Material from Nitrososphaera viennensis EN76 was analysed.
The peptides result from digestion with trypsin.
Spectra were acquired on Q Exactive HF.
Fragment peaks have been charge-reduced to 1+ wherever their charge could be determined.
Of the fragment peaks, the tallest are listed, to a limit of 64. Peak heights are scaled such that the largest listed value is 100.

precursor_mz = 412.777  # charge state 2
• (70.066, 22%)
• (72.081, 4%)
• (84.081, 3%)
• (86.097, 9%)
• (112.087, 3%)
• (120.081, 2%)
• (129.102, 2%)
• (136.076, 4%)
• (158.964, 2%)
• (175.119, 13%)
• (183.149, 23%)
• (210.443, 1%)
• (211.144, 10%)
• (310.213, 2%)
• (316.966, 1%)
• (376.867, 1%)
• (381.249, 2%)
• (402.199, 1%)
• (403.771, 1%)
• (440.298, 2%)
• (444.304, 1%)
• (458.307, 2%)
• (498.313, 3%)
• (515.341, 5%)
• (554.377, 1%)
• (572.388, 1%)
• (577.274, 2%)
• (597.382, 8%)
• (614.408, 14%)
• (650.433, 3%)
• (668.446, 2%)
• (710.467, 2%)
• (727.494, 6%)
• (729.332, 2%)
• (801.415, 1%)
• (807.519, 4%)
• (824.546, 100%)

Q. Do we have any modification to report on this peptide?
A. No.

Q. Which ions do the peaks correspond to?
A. 175.119 -> y1 | 444.304 -> y3 | 515.341 -> y4 | 614.408 -> y5 | 727.494 -> y6 | 211.144 -> b2 | 310.213 -> b3 | 381.249 -> b4 | 650.433 -> b6 | 498.313 -> y4-NH3 | 597.382 -> y5-NH3 | 710.467 -> y6-NH3 | 183.149 -> a2 | 403.771 -> parent-H2O(2+) | 824.546 -> parent | 440.298 -> int(VALR) | 70.066 -> Imm-P | 72.081 -> Imm-V | 86.097 -> Imm-L/I | 112.087 -> Imm-R-NH3

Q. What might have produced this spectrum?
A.
  PIVALRR 99%

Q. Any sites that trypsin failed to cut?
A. 1 skipped, after R6.